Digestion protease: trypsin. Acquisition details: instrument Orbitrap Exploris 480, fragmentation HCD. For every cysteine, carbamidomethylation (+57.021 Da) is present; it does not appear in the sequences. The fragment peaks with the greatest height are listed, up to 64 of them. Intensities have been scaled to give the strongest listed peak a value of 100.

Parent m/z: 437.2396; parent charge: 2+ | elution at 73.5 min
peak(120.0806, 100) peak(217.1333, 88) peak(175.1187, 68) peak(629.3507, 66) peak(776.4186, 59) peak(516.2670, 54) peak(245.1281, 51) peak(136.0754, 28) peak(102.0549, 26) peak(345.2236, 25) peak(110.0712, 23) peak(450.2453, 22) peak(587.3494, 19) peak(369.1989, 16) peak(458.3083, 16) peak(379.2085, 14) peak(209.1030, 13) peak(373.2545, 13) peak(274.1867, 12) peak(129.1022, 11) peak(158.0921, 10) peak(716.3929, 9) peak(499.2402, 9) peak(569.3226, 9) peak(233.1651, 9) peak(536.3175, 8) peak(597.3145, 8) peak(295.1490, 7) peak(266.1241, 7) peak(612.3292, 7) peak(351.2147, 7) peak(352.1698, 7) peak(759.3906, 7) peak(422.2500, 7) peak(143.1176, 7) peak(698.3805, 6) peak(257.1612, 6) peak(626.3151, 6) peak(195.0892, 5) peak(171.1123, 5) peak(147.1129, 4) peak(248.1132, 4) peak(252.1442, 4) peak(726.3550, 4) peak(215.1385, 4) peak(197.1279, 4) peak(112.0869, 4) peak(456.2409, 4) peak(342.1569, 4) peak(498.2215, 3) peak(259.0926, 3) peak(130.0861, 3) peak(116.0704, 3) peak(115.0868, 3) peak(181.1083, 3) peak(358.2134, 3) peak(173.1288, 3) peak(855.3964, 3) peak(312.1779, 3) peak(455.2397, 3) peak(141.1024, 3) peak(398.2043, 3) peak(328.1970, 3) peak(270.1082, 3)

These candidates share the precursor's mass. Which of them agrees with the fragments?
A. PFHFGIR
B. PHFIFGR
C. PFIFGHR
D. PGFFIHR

C (PFIFGHR). b and y ion matches: 5 for A, 3 for B, 8 for C and 3 for D.

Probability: 0.99
What each peak is:
* 175.1187 = y1
* 312.1779 = y2
* 369.1989 = y3
* 516.2670 = y4
* 629.3507 = y5
* 776.4186 = y6
* 245.1281 = b2
* 358.2134 = b3
* 158.0921 = y1-NH3
* 295.1490 = y2-NH3
* 352.1698 = y3-NH3
* 499.2402 = y4-NH3
* 612.3292 = y5-NH3
* 759.3906 = y6-NH3
* 217.1333 = a2
* 195.0892 = int. GH
* 342.1569 = int. FGH
* 455.2397 = int. IFGH
* 110.0712 = immonium H
* 112.0869 = immonium R-NH3
* 120.0806 = immonium F